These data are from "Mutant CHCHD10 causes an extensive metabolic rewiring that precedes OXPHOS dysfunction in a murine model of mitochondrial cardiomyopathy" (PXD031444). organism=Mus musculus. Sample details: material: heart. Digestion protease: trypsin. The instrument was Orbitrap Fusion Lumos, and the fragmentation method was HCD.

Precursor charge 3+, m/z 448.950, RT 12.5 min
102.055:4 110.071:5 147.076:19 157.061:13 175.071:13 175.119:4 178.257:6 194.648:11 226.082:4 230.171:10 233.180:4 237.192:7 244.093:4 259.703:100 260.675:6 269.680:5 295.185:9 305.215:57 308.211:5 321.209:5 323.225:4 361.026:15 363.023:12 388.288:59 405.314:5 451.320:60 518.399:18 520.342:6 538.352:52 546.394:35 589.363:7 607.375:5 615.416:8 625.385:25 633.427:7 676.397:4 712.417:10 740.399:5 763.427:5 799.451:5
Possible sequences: {"K(tmtpro)LSSSSK(tmtpro)": "possible, 60%", "(tmtpro)-KLSSSSK(tmtpro)": "unlikely, 25%", "none of these": "unlikely, 15%"}
Too few site-determining ions to place the modification firmly.
Protein: Obscurin (Obscn, A2AAJ9) | Observed mass: 1343.828 Da
Annotation (best match):
y2-H2O²⁺: 260.675
y2²⁺: 269.680
intact tag: 305.215
b3-H2O²⁺: 308.211
a1: 405.314
y1: 451.320
a2: 518.399
y2-H2O: 520.342
y2: 538.352
b2: 546.394
y3-H2O: 607.375
b3-H2O: 615.416
y3: 625.385
b3: 633.427
y4: 712.417
y5: 799.451